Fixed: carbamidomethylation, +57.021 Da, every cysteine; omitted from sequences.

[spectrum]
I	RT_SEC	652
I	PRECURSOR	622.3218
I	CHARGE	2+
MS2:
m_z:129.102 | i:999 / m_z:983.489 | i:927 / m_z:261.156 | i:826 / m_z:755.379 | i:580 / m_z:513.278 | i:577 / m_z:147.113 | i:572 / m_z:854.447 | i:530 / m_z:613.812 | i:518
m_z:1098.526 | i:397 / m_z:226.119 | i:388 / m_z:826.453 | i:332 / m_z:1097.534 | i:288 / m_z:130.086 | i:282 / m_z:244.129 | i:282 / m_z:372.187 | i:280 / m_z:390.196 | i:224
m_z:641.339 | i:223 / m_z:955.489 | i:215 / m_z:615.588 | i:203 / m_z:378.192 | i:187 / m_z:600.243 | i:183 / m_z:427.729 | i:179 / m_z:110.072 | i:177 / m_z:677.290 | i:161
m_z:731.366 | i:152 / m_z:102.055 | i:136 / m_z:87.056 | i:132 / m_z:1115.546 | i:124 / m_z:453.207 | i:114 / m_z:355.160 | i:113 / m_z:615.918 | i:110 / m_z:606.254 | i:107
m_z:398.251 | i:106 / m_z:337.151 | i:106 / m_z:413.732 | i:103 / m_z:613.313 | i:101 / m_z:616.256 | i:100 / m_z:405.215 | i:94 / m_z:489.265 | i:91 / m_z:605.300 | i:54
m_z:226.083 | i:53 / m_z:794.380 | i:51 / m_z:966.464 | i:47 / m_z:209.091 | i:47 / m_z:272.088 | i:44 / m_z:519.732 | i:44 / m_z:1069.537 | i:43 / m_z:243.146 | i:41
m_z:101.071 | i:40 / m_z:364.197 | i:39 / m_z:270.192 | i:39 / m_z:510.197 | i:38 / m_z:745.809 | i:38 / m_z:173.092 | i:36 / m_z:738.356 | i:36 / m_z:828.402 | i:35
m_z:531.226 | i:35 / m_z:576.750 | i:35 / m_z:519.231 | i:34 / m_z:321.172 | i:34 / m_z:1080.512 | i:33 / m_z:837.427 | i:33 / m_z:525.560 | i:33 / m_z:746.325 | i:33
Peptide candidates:
  RLQDQNVENK, 0.99
Precursor error: -2.1 ppm | Backbone bonds with an ion: 8 of 9 | Precursor neutral mass: 1242.629 Da | Residues whose order the peaks leave open: R1-L2
Annotated peaks: y_1-18 = 129.102, b_8 = 983.489, y_2 = 261.156, b_6 = 755.379, b_4 = 513.278, y_1 = 147.113, b_7 = 854.447, precursor-17^2 = 613.812, a_7 = 826.453, b_9 = 1097.534, y_1-17 = 130.086, y_2-17 = 244.129, y_3-18 = 372.187, y_3 = 390.196, b_5 = 641.339, a_8 = 955.489, b_6^2 = 378.192, b_7^2 = 427.729, y_6 = 731.366, E immonium = 102.055, N immonium = 87.056, b_3 = 398.251, precursor-18^2 = 613.313, y_4 = 489.265, b_8-17 = 966.464, a_9 = 1069.537, y_2-18 = 243.146, Q immonium = 101.071, b_2 = 270.192, b_6-17 = 738.356, b_5^2 = 321.172, b_9-17 = 1080.512, b_7-17 = 837.427

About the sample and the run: Taxonomy: Methylocystis hydrogenophila. Conditions of this sample: strain: SC2; material: cells. Digestion of the proteins employed trypsin. The data come from Q Exactive.